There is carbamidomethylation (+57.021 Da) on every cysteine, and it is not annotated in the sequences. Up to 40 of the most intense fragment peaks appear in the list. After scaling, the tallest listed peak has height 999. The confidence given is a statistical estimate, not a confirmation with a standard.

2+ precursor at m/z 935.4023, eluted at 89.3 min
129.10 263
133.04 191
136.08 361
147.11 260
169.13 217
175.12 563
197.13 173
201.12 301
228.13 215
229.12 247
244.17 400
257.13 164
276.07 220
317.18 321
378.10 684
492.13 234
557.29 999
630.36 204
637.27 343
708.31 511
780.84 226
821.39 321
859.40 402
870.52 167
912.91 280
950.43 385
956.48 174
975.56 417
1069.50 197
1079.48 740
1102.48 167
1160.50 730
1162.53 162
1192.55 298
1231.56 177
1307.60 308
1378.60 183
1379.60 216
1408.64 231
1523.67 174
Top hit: SVCDTDIEELASNCTR
Estimated probability: 0.99
Error: +1.1 ppm
Intensity explained: 32%
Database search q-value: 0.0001
From protein: F-box/LRR-repeat protein 4 (Fbxl4, Q8BH70)
Neutral mass: 1868.790 Da
Assigned peaks: 175.12: y1 +R, 637.27: y5, 708.31: y6 +A, 821.39: y7 +L, 950.43: y8 +E, 1079.48: y9 +E, 1192.55: y10 +I, 1307.60: y11 +D, 1408.64: y12 +T, 1523.67: y13 +D, 133.04: immonium C(cam)
Probably mixed in: DDM(+15.99)IFEDCGNVPSEPK (2+, m/z 934.89): 147.11: y1, 244.17: y2, 378.10: b3, 557.29: y5, 1102.48: y10, 1378.60: y12

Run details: The biological source of the sample is Mus musculus. Experimental condition: genotype: wild type. Digestion: trypsin. Instrument: Q Exactive Plus, HCD.